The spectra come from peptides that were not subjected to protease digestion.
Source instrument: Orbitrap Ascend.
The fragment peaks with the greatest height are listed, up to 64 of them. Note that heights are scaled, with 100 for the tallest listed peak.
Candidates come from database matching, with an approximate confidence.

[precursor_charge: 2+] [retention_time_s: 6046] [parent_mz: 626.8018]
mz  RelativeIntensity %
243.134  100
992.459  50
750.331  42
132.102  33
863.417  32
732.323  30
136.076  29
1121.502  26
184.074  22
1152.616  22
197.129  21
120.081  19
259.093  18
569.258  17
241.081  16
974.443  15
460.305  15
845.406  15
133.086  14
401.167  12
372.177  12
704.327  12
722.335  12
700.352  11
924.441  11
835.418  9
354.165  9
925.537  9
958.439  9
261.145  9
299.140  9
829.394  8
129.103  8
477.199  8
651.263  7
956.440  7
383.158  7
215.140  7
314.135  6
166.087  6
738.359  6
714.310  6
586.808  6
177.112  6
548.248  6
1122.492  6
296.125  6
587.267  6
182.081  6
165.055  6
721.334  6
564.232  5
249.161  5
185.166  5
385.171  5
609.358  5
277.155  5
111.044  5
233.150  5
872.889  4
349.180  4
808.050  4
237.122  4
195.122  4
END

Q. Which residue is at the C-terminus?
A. It is leucine or isoleucine (L/I).

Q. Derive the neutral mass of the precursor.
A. It comes to 1251.589 Da, via (m/z − 1.00728) × 2.

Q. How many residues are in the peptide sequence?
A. 11 amino acid residues.

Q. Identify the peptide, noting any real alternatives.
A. YPSESSVLEEL
P(correct): 95%

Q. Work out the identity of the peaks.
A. 132.10 -> y1; 261.15 -> y2; 477.20 -> b4; 564.23 -> b5; 651.26 -> b6; 750.33 -> b7; 863.42 -> b8; 992.46 -> b9; 1121.50 -> b10; 243.13 -> y2-H2O; 372.18 -> y3-H2O; 732.32 -> b7-H2O; 845.41 -> b8-H2O; 974.44 -> b9-H2O; 722.34 -> a7; 835.42 -> a8; 241.08 -> int(EE-H2O); 259.09 -> int(EE); 296.13 -> int(PSE-H2O); 314.14 -> int(PSE); 401.17 -> int(PSES); 587.27 -> int(PSESSV); 136.08 -> immonium Y

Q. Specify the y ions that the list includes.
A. y1 and y2.

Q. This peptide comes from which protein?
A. Phostensin (PPP1R18, Q6NYC8), residues 553 to 563.

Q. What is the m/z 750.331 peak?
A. The annotation at m/z 750.331 is b7, which stands for the first 7 residues (YPSESSV), charge 1+.

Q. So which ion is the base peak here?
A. The peak at m/z 243.134 is assigned to y2-H2O, which represents the last 2 residues (EL), charge 1+ after loss of water.